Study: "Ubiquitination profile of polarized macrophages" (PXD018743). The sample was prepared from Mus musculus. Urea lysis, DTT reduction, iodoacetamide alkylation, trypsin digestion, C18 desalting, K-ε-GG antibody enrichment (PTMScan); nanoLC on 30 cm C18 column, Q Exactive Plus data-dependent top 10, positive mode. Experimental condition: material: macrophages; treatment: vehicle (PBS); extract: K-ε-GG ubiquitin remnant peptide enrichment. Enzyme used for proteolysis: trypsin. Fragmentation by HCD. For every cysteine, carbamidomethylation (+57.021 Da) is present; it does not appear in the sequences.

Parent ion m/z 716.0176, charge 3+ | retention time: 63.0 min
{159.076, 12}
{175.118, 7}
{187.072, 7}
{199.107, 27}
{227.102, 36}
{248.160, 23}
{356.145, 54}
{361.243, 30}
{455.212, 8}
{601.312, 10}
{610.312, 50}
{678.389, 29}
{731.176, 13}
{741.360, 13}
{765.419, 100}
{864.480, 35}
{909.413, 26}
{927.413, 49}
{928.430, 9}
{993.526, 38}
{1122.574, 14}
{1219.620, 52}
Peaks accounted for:
- a2, 159.076
- b2, 187.072
- int(PE-28), 199.107
- int(PE), 227.102
- y2, 248.160
- int(PEE), 356.145
- y3, 361.243
- b7-18^2+, 455.212
- y11-18^2+, 601.312
- y11^2+, 610.312
- y6, 678.389
- y7, 765.419
- y8, 864.480
- b7-18, 909.413
- b7, 927.413
- y9, 993.526
- y10, 1122.574
- y11, 1219.620
Shortlist:
1) GETK[+114.0429]SFYPEEVSSMVLTK, 99%
PTMs: a diglycine remnant of ubiquitin on K4 | Theoretical neutral mass: 2145.0300 Da | Mass error: +0.5 ppm | Intensity explained: 93% | Bonds covered: 9 of 17 | Organism: Mus musculus | Residues the ladder does not order: G1-E2, T3-Y7, S13-V15, T17-K18